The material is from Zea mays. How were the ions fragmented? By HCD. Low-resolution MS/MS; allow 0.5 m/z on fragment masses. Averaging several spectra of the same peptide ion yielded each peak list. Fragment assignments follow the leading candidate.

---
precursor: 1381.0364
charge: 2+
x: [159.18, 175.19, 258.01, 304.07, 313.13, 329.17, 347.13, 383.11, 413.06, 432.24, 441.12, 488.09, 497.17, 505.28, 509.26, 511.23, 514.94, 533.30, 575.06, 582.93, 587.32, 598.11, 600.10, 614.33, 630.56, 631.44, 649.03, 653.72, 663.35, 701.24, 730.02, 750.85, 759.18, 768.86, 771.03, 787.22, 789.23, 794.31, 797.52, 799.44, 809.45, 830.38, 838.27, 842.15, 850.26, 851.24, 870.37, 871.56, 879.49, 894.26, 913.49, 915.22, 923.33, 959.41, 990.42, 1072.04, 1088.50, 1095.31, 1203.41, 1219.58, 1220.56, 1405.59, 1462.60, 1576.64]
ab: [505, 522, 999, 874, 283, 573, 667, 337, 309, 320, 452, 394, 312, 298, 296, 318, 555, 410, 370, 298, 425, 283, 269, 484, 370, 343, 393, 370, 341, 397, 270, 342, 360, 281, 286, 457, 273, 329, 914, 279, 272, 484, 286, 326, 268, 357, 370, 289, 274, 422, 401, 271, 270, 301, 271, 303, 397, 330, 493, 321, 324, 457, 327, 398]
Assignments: 175.19 (y(1) +R), 304.07 (y(2) +E), 614.33 (y(4) +YF), 701.24 (y(5) +S), 830.38 (y(6) +E), 959.41 (y(7) +E), 1088.50 (y(8) +E), 1203.41 (y(9) +D), 1405.59 (y(11) +SD), 1462.60 (y(12) +G), 1576.64 (y(13) +N), 789.23 (y(13)++), 347.13 (b(4)), 533.30 (b(5) +W), 329.17 (b(4)-H2O), 505.28 (a(5)), 923.33 (a(9)), 159.18 (Imm-W)
Interpretation: SSTAWSDESSFNGSDDEEESYFER
Match confidence: high, 99%
Also possible: none found
Mods: none; Molecular formula: C115H157N29O51; Share of listed intensity explained: 33%; Bonds covered: 13 of 23